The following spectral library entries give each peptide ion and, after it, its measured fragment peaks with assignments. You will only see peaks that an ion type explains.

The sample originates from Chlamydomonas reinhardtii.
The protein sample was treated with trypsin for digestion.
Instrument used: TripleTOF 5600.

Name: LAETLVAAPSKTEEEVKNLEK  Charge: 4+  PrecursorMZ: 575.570
129.1040;40 (y1-18)
157.1311;40 (a2)
185.1271;40 (b2)
243.1427;20 (y4-18^2+)
276.1523;20 (y2)
302.1370;20 (internal AET)
313.1912;20 (internal PSK)
314.1716;20 (b3)
397.2118;20 (b4-18)
503.2807;20 (y4)
631.3890;20 (y5)
729.3987;40 (y20^3+)
765.9083;20 (y13^2+)
801.4374;20 (y14^2+)
836.9465;80 (y15^2+)
837.4490;100 (y15^2+ iso1)
886.4953;20 (y16^2+)
1218.6289;20 (y10)
Certainty: very strong, 99%